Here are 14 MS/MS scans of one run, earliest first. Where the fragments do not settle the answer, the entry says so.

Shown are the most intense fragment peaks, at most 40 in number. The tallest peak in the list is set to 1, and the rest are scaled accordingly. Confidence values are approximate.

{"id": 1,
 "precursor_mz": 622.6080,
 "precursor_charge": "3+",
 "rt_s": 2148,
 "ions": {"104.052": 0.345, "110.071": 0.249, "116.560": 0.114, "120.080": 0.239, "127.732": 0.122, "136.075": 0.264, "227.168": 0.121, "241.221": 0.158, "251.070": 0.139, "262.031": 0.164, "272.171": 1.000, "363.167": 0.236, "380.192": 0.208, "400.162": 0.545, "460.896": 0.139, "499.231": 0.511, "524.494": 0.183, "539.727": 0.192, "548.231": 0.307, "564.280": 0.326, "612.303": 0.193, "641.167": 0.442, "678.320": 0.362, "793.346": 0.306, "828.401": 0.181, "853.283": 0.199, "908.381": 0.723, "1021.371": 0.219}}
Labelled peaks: 272.171 y2 +PR, 564.280 y4 +YE, 678.320 y5 +N, 793.346 y6 +N[Deamidated], 908.381 y7 +N[Deamidated], 400.162 b3 +FDH, 499.231 b4 +V, 612.303 b5 +I, 104.052 imm(M), 110.071 imm(H), 120.080 imm(F), 136.075 imm(Y)
ID: FDHVITNMN[Deamidated]N[Deamidated]NYEPR, probability 80%; alternatively FDHVITN[Deamidated]MNN[Deamidated]NYEPR, probability 15%
Positional isomers that this scan does not fully resolve.
Measured neutral mass: 1864.802 Da

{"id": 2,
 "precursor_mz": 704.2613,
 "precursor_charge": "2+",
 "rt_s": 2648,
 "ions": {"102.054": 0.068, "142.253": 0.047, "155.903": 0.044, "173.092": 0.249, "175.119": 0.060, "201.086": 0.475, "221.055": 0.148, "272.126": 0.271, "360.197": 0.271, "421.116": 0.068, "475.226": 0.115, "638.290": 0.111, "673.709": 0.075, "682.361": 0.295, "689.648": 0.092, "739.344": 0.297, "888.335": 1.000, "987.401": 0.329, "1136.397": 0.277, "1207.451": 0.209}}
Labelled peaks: 175.119 y1 +R, 360.197 y3 +GQ, 475.226 y4 +N[Deamidated], 638.290 y5 +Y, 739.344 y6 +T, 888.335 y7 +C[Methylthio], 987.401 y8 +V, 1136.397 y9 +C[Methylthio], 201.086 b2 +AE, 272.126 b3 +A, 421.116 b4 +C[Methylthio], 173.092 a2, 102.054 imm(E)
ID: AEAC[Methylthio]VC[Methylthio]TYN[Deamidated]GQR, probability 98%
Elemental formula: C54H86N16O20S4 | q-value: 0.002 | Measured neutral mass: 1406.508 Da

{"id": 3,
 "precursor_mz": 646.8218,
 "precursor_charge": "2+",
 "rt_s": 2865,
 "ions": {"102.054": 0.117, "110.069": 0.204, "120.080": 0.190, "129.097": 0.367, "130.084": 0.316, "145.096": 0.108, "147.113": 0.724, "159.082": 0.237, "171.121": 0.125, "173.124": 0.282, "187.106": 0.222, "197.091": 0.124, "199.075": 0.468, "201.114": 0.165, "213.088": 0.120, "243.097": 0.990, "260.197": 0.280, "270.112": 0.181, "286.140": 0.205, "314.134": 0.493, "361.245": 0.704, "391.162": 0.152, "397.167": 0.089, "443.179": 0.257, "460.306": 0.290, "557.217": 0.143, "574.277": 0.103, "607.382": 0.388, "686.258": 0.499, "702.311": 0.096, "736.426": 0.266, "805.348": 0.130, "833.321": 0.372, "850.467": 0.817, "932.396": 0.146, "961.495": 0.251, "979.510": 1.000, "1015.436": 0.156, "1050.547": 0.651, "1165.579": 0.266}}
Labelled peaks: 147.113 y1 +K, 260.197 y2 +L, 979.510 y8, 1165.579 y10 +GE, 314.134 b3 +[Delta:H(2)C(2)]-TGE, 130.084 y1-NH3, 961.495 y8-H2O, 1015.436 b9-H2O, 286.140 a3, 102.054 imm(E), 120.080 imm(F)
ID: [Delta:H(2)C(2)]-TGETNDFELLK, probability 40%; alternatively something else, probability 60%
Measured neutral mass: 1291.629 Da

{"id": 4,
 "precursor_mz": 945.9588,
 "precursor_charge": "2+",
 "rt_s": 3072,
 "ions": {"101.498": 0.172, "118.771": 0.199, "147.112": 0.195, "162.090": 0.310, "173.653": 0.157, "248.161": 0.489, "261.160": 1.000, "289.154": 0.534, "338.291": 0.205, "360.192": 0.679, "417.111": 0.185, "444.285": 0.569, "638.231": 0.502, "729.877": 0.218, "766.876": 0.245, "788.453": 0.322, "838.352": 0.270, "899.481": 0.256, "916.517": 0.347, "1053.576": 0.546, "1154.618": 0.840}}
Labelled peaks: 147.112 y1 +K, 248.161 y2 +T, 444.285 y4 +PV, 788.453 y8, 916.517 y9 +Q, 1053.576 y10 +H, 1154.618 y11 +T, 289.154 b2 +[Delta:H(2)C(2)]-VY, 360.192 b3 +A, 638.231 b5 +C[Methylthio]E, 838.352 b7 +VT, 899.481 y9-NH3, 261.160 a2
ID: [Delta:H(2)C(2)]-VYAC[Methylthio]EVTHQGLSSPVTK, probability 90%
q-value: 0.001 | Measured neutral mass: 1889.903 Da

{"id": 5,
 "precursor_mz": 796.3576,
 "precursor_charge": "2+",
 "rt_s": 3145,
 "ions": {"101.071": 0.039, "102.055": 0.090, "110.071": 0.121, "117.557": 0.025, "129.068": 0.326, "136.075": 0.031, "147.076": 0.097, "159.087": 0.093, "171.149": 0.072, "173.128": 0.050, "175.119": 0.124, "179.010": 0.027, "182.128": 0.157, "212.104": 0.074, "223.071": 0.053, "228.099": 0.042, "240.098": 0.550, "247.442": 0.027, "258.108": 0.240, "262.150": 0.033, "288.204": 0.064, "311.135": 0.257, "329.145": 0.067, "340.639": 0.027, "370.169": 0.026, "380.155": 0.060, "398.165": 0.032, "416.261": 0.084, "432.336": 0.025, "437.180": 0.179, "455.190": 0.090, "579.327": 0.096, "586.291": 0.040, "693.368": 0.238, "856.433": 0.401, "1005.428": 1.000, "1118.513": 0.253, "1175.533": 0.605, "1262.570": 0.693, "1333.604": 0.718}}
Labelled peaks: 175.119 y1 +R, 288.204 y2 +I, 416.261 y3 +Q, 579.327 y4 +Y, 693.368 y5 +N, 856.433 y6 +Y, 1005.428 y7 +C[Methylthio], 1118.513 y8 +L, 1175.533 y9 +G, 1262.570 y10 +S, 1333.604 y11 +A, 258.108 b2 +EQ, 329.145 b3 +A, 240.098 b2-H2O, 311.135 b3-H2O, 398.165 b4-H2O, 455.190 b5-H2O, 102.055 a1, 101.071 imm(Q), 136.075 imm(Y)
ID: EQASGLC[Methylthio]YNYQIR with an M+1 precursor, probability 99%
Elemental formula: C67H103N19O22S2 | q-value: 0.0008 | Measured neutral mass: 1590.701 Da (M+1 peak)

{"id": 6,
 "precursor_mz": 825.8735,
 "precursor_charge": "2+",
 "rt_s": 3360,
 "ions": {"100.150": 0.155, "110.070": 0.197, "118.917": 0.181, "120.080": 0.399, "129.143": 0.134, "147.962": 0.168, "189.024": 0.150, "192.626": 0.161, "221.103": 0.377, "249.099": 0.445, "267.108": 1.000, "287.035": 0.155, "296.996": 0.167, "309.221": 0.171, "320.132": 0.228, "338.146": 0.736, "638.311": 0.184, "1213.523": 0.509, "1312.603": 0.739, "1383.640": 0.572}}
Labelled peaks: 1213.523 y10, 1312.603 y11 +V, 1383.640 y12 +A, 267.108 b2 +EH, 338.146 b3 +A, 249.099 b2-H2O, 320.132 b3-H2O, 110.070 imm(H), 120.080 imm(F)
ID: EHAVEGDC[Methylthio]DFQLLK with an M+1 precursor, probability 60%; alternatively something else, probability 40%
Measured neutral mass: 1649.732 Da (M+1 peak)

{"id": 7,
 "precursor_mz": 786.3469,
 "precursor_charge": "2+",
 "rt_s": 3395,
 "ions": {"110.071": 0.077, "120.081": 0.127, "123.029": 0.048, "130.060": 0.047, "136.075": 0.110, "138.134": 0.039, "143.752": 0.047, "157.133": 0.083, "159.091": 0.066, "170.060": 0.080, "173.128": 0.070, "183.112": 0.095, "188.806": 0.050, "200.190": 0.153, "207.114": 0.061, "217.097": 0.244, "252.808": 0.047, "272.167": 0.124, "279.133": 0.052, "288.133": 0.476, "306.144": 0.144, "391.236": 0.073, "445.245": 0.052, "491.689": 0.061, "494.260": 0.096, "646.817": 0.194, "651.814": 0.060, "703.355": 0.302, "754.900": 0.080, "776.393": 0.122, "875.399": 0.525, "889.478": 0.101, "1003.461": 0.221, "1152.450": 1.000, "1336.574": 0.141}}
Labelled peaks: 272.167 y2 +PR, 703.355 y6, 875.399 y8 +GD, 1003.461 y9 +Q, 1152.450 y10 +C[Methylthio], 1336.574 y12 +AI, 306.144 b3 +FSA, 217.097 b2-H2O, 288.133 b3-H2O, 207.114 a2, 120.081 imm(F), 159.091 imm(W)
ID: FSAIC[Methylthio]QGDGTWSPR with an M+1 precursor, probability 99%
Elemental formula: C67H99N19O21S2 | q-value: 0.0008 | Measured neutral mass: 1570.679 Da (M+1 peak)

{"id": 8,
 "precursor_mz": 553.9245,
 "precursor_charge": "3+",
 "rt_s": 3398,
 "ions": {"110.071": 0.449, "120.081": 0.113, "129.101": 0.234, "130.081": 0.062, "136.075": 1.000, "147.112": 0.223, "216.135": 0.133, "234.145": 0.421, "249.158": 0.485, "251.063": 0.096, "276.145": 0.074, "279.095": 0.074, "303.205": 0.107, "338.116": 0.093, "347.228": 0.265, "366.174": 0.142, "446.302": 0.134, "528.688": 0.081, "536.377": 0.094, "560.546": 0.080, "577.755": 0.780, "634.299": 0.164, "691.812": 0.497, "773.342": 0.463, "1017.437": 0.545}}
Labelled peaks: 147.112 y1 +K, 234.145 y2 +S, 347.228 y3 +L, 446.302 y4 +V, 1017.437 y9, 577.755 y10(2+) +H, 634.299 y11(2+) +L, 691.812 y12(2+) +D, 773.342 y13(2+) +Y, 129.101 y1-H2O, 216.135 y2-H2O, 249.158 a2, 110.071 imm(H), 136.075 imm(Y)
ID: LYDLHGDC[Methylthio]SYVLSK with an M+1 precursor, probability 99%
Elemental formula: C73H111N17O23S2 | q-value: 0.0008 | Measured neutral mass: 1658.752 Da (M+1 peak)

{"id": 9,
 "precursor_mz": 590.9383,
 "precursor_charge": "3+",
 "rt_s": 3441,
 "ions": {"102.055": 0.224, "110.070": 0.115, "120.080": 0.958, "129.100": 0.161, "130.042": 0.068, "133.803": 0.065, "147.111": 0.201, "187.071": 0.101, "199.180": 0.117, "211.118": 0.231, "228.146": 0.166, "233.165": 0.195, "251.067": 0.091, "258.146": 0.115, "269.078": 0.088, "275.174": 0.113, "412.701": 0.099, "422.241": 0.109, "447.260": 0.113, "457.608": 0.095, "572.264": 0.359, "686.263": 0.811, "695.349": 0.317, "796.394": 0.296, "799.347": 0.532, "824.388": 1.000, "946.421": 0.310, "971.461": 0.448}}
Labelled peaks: 147.111 y1 +K, 275.174 y2 +Q, 422.241 y3 +F, 686.263 y5 +DC[Methylthio], 799.347 y6 +I, 946.421 y7 +F, 228.146 b2 +AR, 695.349 b7, 824.388 b8 +E, 412.701 b8(2+), 971.461 b9 +F, 258.146 y2-NH3, 211.118 b2-NH3, 796.394 a8, 187.071 internal EG, 102.055 imm(E), 120.080 imm(F)
ID: ARPPSEGEFIDC[Methylthio]FQK with an M+1 precursor, probability 99%
Elemental formula: C77H116N20O24S2 | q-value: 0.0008 | Measured neutral mass: 1769.793 Da (M+1 peak)

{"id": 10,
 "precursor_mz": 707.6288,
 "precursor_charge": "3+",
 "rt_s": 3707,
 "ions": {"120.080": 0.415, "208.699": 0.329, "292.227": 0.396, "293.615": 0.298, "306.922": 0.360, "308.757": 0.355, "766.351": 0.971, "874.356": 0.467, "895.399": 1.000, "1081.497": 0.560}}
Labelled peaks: 766.351 y6, 895.399 y7 +E, 1081.497 y9 +SV, 120.080 imm(F)
ID: NSFEDPC[Methylthio]SLSVENENYAR with an M+1 precursor, probability 60%; alternatively something else, probability 40%
Measured neutral mass: 2119.865 Da (M+1 peak)

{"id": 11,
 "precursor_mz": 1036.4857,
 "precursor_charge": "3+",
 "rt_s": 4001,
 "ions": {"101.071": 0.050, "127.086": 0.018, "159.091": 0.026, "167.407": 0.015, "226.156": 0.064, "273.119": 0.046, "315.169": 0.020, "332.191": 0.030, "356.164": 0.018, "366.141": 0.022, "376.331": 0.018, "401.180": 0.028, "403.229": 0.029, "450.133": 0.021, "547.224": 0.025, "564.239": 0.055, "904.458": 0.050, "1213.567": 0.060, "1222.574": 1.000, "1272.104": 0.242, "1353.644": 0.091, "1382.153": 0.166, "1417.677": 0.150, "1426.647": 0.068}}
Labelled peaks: 332.191 y3 +GQK, 403.229 y4 +A, 904.458 y8, 1222.574 y23(2+), 1272.104 y24(2+) +V, 1353.644 y25(2+) +Y, 1382.153 y26(2+) +G, 1417.677 y27(2+) +A, 273.119 b3 +SGQ, 401.180 b5 +AG, 564.239 b6 +Y, 315.169 y3-NH3, 1426.647 y14-H2O, 1213.567 y23-H2O(2+), 547.224 b6-NH3, 101.071 imm(Q)
ID: SGQAGYVPC[Methylthio]NILGEARPEDAGAPFEQAGQK with an M+1 precursor, probability 90%
Elemental formula: C132H204N38O45S2 | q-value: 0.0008 | Measured neutral mass: 3106.435 Da (M+1 peak)

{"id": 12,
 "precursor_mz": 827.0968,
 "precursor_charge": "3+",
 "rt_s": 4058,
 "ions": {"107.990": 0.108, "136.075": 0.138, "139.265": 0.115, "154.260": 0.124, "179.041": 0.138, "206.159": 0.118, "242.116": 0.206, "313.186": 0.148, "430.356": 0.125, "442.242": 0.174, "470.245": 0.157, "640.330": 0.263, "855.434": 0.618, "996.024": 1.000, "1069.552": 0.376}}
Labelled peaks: 855.434 y18(2+), 996.024 y21(2+) +PLA, 1069.552 y22(2+) +F, 242.116 b3 +GPS, 470.245 b5-H2O, 313.186 internal AALG
ID: GPSVFPLAPSSKSTSGGTAALGC[Methylthio]LVK with an M+1 precursor, probability 60%; alternatively something else, probability 40%
Measured neutral mass: 2478.269 Da (M+1 peak)

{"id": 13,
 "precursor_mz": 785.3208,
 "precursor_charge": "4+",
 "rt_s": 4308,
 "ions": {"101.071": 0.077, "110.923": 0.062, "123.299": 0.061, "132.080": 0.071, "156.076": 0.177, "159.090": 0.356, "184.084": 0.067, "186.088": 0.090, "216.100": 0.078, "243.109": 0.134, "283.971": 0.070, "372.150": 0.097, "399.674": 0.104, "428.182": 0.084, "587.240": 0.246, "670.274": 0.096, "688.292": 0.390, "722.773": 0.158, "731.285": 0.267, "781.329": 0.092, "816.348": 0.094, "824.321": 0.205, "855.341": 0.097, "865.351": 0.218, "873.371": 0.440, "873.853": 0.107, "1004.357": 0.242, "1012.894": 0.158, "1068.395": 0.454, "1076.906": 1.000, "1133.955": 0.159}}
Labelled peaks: 156.076 y1 +H, 243.109 y2 +S, 372.150 y3 +E, 587.240 y5 +SQ, 688.292 y6 +T, 816.348 y7 +Q, 873.371 y8 +G, 731.285 b11(2+), 824.321 b12(2+) +W, 873.853 b13(2+) +V, 1012.894 b15(2+) +C[Methylthio]E, 1076.906 b17(2+) +AG, 670.274 y6-H2O, 399.674 y7-H2O(2+), 428.182 y8-H2O(2+), 722.773 b11-NH3(2+), 865.351 b13-NH3(2+), 1004.357 b15-NH3(2+), 1068.395 b17-NH3(2+), 186.088 internal GQ, 101.071 imm(Q), 159.090 imm(W)
ID: WN[Deamidated]DDVC[Methylthio]QRPYHWVC[Methylthio]EAGLGQTSQESH, probability 65%; alternatively WNDDVC[Methylthio]Q[Deamidated]RPYHWVC[Methylthio]EAGLGQTSQESH, probability 15%; alternatively something else, probability 20%
Positional isomers that this scan does not fully resolve.
Measured neutral mass: 3137.254 Da

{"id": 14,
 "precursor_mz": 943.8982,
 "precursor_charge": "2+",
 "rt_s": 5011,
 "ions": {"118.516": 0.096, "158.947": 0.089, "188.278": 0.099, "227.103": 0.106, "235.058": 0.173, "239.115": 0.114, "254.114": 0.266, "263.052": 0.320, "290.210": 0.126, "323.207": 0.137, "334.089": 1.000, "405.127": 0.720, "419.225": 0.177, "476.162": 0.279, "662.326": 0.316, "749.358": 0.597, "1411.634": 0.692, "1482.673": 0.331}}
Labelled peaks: 419.225 y4, 662.326 y6 +GW, 749.358 y7 +S, 1411.634 y13, 1482.673 y14 +A, 263.052 b2 +[Delta:H(2)C(2)]-SC[Methylthio], 334.089 b3 +A, 405.127 b4 +A, 476.162 b5 +A, 235.058 a2
ID: [Delta:H(2)C(2)]-SC[Methylthio]AAAGTEC[Methylthio]LISGWGNTK, probability 40%; alternatively something else, probability 60%
Measured neutral mass: 1885.782 Da

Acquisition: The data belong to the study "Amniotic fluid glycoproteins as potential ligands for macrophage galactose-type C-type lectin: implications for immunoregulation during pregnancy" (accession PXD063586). The sample derives from Homo sapiens. The study tests whether human amniotic fluid glycoproteins bind the macrophage galactose-type C-type lectin (MGL, CLEC10A), a possible immunoregulatory route during pregnancy. Amniotic fluid proteins were isolated by MGL pull-down and by the GalNAc-binding lectins WFL and VVL, and identified by LC-MS/MS. MGL-isolated proteins were also separated by gel into fractions. Sample conditions: material: amniotic fluid. Enzyme used for proteolysis: trypsin. The mass spectrometer was Orbitrap Exploris 480.